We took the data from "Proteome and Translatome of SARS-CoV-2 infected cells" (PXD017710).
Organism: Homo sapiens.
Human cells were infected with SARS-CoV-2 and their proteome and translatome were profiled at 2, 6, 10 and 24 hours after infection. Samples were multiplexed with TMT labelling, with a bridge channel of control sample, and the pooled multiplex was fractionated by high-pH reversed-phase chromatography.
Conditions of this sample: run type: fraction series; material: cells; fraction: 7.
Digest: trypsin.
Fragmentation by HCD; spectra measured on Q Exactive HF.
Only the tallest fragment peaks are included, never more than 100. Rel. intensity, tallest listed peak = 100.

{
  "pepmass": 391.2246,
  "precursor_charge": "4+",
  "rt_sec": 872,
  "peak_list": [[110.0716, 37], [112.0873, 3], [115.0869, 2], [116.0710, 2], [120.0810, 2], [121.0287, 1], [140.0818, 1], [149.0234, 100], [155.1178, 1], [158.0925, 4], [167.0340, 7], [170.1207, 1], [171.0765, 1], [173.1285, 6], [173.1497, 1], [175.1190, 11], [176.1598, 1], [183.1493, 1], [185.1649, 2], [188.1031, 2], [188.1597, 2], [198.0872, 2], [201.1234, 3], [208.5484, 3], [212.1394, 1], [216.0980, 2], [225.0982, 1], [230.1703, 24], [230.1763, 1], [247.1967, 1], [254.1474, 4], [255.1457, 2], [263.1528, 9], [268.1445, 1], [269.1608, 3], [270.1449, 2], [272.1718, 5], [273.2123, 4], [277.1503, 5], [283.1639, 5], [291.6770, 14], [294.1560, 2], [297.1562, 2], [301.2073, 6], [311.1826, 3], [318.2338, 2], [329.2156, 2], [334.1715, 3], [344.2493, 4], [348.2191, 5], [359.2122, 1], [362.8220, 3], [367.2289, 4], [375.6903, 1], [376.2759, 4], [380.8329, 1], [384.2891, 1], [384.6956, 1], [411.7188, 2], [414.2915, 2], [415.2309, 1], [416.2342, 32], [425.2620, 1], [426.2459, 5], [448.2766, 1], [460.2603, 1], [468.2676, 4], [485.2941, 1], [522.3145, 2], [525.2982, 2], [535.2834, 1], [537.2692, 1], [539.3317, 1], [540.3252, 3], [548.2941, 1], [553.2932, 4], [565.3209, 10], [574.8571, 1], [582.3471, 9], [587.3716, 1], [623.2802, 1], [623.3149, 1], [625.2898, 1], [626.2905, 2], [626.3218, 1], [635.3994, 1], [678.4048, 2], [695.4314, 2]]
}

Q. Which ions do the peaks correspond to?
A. y1 +R = 175.1190 | y2 +P = 272.1718 | y4 +GR = 485.2941 | y5 +P = 582.3471 | y5^2 = 291.6770 | y6 +L = 695.4314 | y6^2 = 348.2191 | y8^2 +TV = 448.2766 | b1 +[TMT6plex]-A = 301.2073 | b2 +D = 416.2342 | b3 +H = 553.2932 | b3^2 = 277.1503 | b4^2 +N = 334.1715 | b5^2 +T = 384.6956 | y1-NH3 = 158.0925 | y2-NH3 = 255.1457 | y4-NH3 = 468.2676 | y5-NH3 = 565.3209 | y5-NH3^2 = 283.1639 | y6-NH3 = 678.4048 | b3-H2O = 535.2834 | b3-H2O^2 = 268.1445 | b5-H2O^2 = 375.6903 | a1 = 273.2123 | a3 = 525.2982 | internal TV-CO = 173.1285 | internal NT-CO = 188.1031 | internal NT-H2O = 198.0872 | internal TV = 201.1234 | internal NT = 216.0980 | internal PGR = 311.1826 | Imm-H = 110.0716 | Imm-R-NH3 = 112.0873 | whole tag = 230.1703

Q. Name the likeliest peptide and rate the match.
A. [TMT6plex]-ADHNTVLPGRPR
Certainty: 99%

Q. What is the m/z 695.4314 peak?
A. m/z 695.4314 is y6: the last 6 residues (LPGRPR), charge 1+.

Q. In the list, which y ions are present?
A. y1, y2, y4, y5, y6 and y8.

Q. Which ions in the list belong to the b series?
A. b1, b2, b3, b4 and b5.